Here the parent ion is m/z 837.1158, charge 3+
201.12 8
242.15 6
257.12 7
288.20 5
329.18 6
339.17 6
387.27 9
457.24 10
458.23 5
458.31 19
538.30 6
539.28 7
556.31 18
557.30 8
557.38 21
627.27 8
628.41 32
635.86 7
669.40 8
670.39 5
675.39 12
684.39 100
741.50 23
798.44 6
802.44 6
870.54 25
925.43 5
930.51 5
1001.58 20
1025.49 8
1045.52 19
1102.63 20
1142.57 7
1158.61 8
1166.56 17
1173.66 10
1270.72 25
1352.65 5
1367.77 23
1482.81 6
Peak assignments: 201.12 b2; 242.15 internal-IQ; 257.12 internal-QQ; 288.20 y2; 329.18 b3; 387.27 y3; 457.24 b4; 458.31 y4; 538.30 b5-H2O; 539.28 b5-NH3; 556.31 b5; 557.38 y5; 628.41 y6; 635.86 y12++; 669.40 b6; 675.39 y13-H2O++; 684.39 y13++; 741.50 y7; 798.44 b7; 870.54 y8; 1001.58 y9; 1102.63 y10; 1142.57 b10; 1173.66 y11; 1270.72 y12; 1367.77 y13; 1482.81 y14
Rank 1: SIQQVLQ[+0.9840]TQDPPATMELAVAVLR
Reliability: highly likely, 95%
Modified residues: deamidation on Q7
Species: Homo sapiens
Neutral mass: 2508.326 Da
Order taken from the database: S1-I2, T8-Q9, L22-R23

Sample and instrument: The sample was taken from Homo sapiens. Sample conditions: run type: fraction series; material: cell lysate tryptic digest; method: 2D SCX-RP UHPLC-MS/MS, long gradients; fraction: SCX 20 mM salt step. Digest: trypsin. Fragmented using HCD.